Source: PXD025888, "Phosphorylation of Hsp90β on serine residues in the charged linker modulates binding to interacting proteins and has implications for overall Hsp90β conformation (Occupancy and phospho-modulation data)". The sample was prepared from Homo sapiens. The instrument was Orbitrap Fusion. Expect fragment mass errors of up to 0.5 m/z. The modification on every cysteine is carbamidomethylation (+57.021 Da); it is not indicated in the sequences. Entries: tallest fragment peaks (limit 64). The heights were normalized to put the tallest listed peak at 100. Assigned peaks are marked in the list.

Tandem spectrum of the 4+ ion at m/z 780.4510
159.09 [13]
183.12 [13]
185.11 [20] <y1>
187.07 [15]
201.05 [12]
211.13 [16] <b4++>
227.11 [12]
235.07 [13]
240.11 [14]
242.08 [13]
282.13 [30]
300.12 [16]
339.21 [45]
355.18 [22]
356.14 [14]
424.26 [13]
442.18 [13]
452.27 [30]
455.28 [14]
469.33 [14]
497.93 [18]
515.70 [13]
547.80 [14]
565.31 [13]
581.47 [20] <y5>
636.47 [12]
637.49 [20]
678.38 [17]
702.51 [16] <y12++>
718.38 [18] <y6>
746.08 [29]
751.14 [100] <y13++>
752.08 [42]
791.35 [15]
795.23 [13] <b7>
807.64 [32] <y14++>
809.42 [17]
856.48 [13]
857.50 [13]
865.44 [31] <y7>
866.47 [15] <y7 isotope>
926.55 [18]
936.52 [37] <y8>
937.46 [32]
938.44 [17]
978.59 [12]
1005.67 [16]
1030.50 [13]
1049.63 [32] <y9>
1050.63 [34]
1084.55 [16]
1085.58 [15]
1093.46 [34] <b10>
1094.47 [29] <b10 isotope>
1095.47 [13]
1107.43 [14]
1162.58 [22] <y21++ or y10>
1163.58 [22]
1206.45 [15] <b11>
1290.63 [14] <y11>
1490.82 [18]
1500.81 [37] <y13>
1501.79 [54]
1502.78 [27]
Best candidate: VPHSVDCLQGILSVIPLQLLAFHLAVLR[Label:13C(6)15N(4)]
Assignment confidence: near certain, 99%
Mods: a heavy SILAC label on R28; Monoisotopic mass: 3117.7764 Da; Precursor error: -0.5 ppm; Residues whose order the peaks leave open: V1-S4, V5-C7, L8-G10, L12-V14, Q18-L19, L24-L27